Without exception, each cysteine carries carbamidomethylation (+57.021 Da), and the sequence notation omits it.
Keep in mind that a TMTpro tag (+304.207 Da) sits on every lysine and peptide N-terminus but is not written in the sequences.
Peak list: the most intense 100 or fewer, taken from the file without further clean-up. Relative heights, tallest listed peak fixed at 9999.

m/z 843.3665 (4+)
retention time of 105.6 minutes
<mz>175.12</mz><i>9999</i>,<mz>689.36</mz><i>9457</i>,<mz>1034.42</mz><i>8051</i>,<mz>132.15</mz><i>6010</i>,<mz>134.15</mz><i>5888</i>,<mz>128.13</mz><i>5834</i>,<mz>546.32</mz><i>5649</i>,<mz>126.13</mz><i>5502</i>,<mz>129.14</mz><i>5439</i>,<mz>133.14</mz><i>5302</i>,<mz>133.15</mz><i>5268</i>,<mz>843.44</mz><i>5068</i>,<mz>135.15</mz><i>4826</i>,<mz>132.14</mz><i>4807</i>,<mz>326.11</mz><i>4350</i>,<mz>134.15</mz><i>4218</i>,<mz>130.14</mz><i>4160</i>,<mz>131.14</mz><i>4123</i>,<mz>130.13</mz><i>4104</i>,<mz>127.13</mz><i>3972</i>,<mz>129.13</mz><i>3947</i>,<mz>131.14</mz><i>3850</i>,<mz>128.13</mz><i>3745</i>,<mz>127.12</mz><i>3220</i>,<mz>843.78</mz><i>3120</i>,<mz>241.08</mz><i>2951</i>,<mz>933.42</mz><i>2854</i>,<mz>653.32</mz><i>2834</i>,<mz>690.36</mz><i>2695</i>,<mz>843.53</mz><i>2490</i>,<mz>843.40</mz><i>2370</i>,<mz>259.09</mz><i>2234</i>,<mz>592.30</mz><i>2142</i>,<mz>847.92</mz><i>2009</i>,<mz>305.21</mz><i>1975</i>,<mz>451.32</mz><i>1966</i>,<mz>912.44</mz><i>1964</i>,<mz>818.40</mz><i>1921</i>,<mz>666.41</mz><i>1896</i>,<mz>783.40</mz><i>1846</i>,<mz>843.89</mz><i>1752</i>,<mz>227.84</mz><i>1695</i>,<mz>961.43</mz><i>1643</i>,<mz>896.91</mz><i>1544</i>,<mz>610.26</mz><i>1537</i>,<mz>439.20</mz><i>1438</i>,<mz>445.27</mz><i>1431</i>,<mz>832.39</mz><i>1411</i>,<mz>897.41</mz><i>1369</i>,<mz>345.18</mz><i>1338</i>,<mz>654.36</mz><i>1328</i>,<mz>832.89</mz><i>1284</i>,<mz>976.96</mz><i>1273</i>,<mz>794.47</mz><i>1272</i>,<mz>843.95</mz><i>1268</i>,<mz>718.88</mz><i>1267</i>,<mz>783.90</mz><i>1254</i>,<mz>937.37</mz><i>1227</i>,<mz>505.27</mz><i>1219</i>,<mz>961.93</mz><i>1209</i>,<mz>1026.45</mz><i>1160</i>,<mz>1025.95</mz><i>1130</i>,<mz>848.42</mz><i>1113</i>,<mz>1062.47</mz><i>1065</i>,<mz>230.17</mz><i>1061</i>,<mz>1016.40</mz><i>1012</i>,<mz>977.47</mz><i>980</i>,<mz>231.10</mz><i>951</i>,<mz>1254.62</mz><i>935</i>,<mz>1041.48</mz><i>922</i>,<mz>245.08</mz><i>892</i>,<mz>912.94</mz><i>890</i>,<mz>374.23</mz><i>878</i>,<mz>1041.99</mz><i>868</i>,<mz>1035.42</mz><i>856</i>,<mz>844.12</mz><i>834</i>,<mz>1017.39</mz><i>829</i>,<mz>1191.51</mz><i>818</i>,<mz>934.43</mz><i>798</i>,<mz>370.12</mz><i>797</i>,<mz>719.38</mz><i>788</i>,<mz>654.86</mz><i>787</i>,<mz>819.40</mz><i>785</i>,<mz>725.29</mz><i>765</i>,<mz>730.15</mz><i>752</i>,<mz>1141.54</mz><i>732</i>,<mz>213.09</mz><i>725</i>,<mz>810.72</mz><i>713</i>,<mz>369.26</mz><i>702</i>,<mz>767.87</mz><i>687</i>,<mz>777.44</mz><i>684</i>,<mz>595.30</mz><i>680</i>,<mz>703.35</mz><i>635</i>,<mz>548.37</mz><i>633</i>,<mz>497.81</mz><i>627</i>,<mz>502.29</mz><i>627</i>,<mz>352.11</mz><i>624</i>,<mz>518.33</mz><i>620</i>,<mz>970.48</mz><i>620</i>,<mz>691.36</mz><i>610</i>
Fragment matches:
* 175.12 = y1
* 689.36 = y7
* 132.15 = tag reporter
* 134.15 = tag reporter
* 128.13 = tag reporter
* 126.13 = tag reporter
* 129.14 = tag reporter
* 133.14 = tag reporter
* 133.15 = tag reporter
* 135.15 = tag reporter
* 132.14 = tag reporter
* 134.15 = tag reporter
* 130.14 = tag reporter
* 131.14 = tag reporter
* 130.13 = tag reporter
* 127.13 = tag reporter
* 129.13 = tag reporter
* 131.14 = tag reporter
* 128.13 = tag reporter
* 127.12 = tag reporter
* 241.08 = internal EE-H2O
* 933.42 = y9
* 690.36 = y7 13C
* 259.09 = internal EE
* 592.30 = y6
* 847.92 = b9-H3PO4++
* 305.21 = tag ion
* 912.44 = b10-H3PO4++
* 818.40 = y8
* 783.40 = b8-H3PO4++
* 961.43 = b10++
* 896.91 = b9++
* 832.39 = b8++
* 897.41 = b9++ 13C
* 345.18 = y7++
* 654.36 = b6-H3PO4++
* 832.89 = b8++ 13C
* 976.96 = b11-H3PO4++
* 718.88 = b7-H3PO4++
* 783.90 = b8-H3PO4++ 13C
* 505.27 = y5
* 961.93 = b10++ 13C
* 1026.45 = b11++ 13C
* 1025.95 = b11++
* 848.42 = b9-H3PO4++ 13C
* 1062.47 = y10
* 977.47 = b11-H3PO4++ 13C
* 231.10 = internal EE-CO
* 1041.48 = b12-H3PO4++
* 245.08 = internal DE
* 912.94 = b10-H3PO4++ 13C
* 1041.99 = b12-H3PO4++ 13C
* 1191.51 = y11
* 934.43 = y9 13C
* 719.38 = b7-H3PO4++ 13C
* 654.86 = b6-H3PO4++ 13C
* 819.40 = y8 13C
* 369.26 = b1++
* 767.87 = b7++
* 703.35 = b6++
* 497.81 = b3++
* 691.36 = y7 13C2
Best match: KEQES[Phospho]DEEEEEEEEDEPSGATTR
Confidence in the match: 0.99
Mods: phosphorylation on S5; Calculated monoisotopic mass: 3369.4390 Da; Error: -0.6 ppm; Bonds covered: 16 of 22; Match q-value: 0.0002; Protein: Biorientation of chromosomes in cell division protein 1-like 1 (BOD1L1, Q8NFC6); Taxon: Homo sapiens; Neutral mass: 3369.437 Da; Residues the ladder does not order: E2-Q3, E4-D6, G19-T22

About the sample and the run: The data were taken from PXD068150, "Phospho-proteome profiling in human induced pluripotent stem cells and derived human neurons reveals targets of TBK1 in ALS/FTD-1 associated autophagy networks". The sample was taken from Homo sapiens. Sample conditions: method: TMTpro 18-plex, Orbitrap HCD MS2. The peptides result from digestion with trypsin. The method of fragmentation was HCD.